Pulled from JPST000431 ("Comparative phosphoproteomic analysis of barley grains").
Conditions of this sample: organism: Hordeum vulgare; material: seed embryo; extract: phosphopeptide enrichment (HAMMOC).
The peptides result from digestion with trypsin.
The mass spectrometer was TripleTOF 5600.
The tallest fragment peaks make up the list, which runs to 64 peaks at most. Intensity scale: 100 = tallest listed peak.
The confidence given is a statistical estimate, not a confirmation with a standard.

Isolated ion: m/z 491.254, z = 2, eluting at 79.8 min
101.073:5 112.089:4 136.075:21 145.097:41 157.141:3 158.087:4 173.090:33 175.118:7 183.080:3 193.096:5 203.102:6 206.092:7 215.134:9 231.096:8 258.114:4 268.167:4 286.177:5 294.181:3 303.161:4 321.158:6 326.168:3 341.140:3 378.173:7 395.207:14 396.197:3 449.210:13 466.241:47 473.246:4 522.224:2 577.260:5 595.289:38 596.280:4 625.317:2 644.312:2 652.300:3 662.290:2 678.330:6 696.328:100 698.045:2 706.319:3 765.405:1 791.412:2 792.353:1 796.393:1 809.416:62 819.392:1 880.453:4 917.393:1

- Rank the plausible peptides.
  TAITEAGYR
How sure: high, 99%
Close rivals: none

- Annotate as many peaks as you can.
  696.328 y6; 809.416 y7; 466.241 y4; 145.097 a2; 595.289 y5; 173.090 b2; 136.075 imm. Y; 395.207 y3; 449.210 y4-NH3; 231.096 internal TE; 378.173 y3-NH3; 175.118 y1; 678.330 y6-H2O; 203.102 internal TE-CO; 321.158 y2-NH3; 286.177 b3; 268.167 b3-H2O; 880.453 y8; 791.412 y7-H2O

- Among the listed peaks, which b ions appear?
  b2 and b3.

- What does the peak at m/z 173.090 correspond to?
  The ion observed at m/z 173.090 is b2. It represents the first 2 residues (TA), charge 1+.